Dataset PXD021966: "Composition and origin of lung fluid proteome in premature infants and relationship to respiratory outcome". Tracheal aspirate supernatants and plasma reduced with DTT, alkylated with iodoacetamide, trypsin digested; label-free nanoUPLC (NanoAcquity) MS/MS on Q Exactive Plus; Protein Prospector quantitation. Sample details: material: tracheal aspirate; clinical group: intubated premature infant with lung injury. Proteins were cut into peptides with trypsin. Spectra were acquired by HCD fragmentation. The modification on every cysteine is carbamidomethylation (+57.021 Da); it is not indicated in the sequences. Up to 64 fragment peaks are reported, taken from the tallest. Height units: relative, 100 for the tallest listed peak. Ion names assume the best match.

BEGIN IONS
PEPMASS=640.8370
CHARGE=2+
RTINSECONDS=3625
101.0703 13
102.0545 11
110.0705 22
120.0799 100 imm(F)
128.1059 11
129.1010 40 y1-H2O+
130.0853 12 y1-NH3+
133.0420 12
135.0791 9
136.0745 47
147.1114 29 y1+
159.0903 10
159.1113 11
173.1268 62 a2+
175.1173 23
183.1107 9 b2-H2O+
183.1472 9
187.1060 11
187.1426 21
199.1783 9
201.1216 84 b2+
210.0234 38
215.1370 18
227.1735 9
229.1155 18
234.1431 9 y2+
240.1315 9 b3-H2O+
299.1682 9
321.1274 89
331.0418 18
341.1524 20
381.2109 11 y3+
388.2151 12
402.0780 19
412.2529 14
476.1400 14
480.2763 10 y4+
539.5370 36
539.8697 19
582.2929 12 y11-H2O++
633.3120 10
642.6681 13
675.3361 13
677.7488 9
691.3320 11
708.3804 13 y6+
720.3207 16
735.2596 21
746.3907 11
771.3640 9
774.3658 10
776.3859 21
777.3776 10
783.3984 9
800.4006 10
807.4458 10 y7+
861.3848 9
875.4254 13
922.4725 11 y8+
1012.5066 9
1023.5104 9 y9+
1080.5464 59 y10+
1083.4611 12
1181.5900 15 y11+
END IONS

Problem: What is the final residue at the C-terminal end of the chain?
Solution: K = lysine.

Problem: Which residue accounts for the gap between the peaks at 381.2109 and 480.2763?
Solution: The separation is 99.0654, consistent with valine (V) at residue mass 99.0684.

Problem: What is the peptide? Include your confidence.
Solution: VTGTDVDIVFSK, 99%

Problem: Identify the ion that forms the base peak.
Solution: The annotation at m/z 120.0799 is imm(F), which stands for the immonium ion of phenylalanine.

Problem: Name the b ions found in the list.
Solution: b2.

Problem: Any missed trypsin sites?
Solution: No, none.